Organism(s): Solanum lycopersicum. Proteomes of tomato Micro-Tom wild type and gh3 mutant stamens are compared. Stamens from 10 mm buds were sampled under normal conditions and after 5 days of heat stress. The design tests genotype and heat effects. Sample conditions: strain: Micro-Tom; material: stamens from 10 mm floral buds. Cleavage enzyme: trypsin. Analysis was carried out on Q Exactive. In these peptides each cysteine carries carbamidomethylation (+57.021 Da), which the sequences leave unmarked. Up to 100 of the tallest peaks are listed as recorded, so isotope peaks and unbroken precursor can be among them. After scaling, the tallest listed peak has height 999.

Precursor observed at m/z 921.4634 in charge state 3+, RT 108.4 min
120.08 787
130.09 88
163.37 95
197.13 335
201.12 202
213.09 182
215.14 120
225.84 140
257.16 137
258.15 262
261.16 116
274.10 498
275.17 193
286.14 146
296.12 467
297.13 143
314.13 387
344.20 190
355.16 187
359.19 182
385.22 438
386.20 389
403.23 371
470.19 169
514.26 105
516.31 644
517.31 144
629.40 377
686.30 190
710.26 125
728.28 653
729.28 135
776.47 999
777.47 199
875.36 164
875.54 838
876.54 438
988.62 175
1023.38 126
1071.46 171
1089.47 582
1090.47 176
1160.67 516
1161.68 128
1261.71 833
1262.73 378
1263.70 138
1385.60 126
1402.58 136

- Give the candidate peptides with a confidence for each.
  ITFPGEADEEPDTVTGDIVFILQQK
How sure: 99%

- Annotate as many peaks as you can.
  y6 776.47
y7 875.54
y11 1261.71
imm(F) 120.08
y4 516.31
b10 1089.47
y10 1160.67
int TGD 274.10
int PDT-H2O 296.12
y3-H2O 385.22
y7 iso1 876.54
y3-NH3 386.20
int PDT 314.13
y11 iso1 1262.73
y5 629.40
y3 403.23
b2-H2O 197.13
y2-NH3 258.15
int TV 201.12
y6 iso1 777.47
y2 275.17
b3-H2O 344.20
int PGEA 355.16
int PD 213.09
int TVTG 359.19
y8 988.62
b10-H2O 1071.46
int PGEAD 470.19
int GDI 286.14
y4 iso1 517.31
int PDT-H2O iso1 297.13
y2-H2O 257.16
b13 1402.58
b2 215.14
int FI 261.16
y1-NH3 130.09

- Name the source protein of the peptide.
  Uncharacterized protein (LOC101252869, A0A3Q7FZ14), residues 235 to 259.

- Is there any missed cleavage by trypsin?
  No, none.